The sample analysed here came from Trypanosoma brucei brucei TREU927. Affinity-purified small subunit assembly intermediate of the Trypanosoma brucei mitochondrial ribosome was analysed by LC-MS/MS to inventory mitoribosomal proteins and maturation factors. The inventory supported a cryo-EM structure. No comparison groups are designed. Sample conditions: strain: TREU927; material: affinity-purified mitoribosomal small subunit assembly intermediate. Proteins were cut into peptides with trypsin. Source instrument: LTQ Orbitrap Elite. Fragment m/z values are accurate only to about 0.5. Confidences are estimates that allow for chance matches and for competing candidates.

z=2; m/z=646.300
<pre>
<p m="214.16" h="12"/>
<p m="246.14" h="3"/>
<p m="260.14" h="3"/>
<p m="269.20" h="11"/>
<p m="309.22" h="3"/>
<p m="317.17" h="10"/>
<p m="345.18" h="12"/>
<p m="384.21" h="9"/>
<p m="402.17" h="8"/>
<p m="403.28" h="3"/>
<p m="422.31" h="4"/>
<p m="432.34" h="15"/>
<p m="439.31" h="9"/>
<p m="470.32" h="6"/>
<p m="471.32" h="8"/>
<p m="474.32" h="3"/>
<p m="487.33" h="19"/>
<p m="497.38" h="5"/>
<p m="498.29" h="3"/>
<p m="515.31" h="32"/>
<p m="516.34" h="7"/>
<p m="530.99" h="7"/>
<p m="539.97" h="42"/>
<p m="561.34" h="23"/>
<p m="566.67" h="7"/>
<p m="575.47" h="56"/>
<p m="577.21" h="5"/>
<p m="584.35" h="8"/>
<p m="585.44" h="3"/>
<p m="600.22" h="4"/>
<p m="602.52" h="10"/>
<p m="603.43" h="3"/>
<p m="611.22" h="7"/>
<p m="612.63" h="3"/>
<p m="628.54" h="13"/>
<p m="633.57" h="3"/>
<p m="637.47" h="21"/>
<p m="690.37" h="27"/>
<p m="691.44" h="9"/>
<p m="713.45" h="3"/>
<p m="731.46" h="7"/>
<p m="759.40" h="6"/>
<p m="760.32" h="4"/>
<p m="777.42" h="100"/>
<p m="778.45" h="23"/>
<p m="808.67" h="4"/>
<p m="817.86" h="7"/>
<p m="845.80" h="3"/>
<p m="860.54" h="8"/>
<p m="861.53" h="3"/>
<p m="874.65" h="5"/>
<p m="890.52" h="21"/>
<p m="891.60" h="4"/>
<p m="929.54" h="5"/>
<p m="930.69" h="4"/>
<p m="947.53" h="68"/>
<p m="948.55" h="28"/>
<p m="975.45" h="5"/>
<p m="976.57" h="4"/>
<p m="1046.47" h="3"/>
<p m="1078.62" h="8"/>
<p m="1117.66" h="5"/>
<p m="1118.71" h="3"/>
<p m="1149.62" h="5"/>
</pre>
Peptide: AAAMGLSEEDAAR
Estimated confidence: 99%
Elemental formula: C51H86N16O21S | Calculated mass: 1290.5874 Da | Share of listed intensity explained: 83% | Bonds covered: 11 of 12 | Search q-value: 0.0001 | Taxon: Trypanosoma brucei | Precursor neutral mass: 1290.585 Da
Peak labels: {"b3": 214.16, "y2": 246.14, "y3 or a4": 317.17, "b4": 345.18, "b5-H2O": 384.21, "b5": 402.17, "b5 iso1": 403.28, "y4": 432.34, "y9^2+": 474.32, "a6": 487.33, "b6-H2O": 497.38, "b6": 515.31, "b6 iso1": 516.34, "y10^2+": 539.97, "y5": 561.34, "y11^2+": 575.47, "b7-H2O": 584.35, "b7-H2O iso1": 585.44, "parent-H2O^2+": 637.47, "y6": 690.37, "y6 iso1": 691.44, "b8-H2O": 713.45, "b8": 731.46, "y7-H2O": 759.40, "y7": 777.42, "y7 iso1": 778.45, "b9": 860.54, "b9 iso1": 861.53, "y8": 890.52, "y8 iso1": 891.60, "y9-H2O": 929.54, "y9-H2O iso1": 930.69, "y9": 947.53, "y9 iso1": 948.55, "b10": 975.45, "b11": 1046.47, "y10": 1078.62, "b12": 1117.66, "b12 iso1": 1118.71, "y11": 1149.62}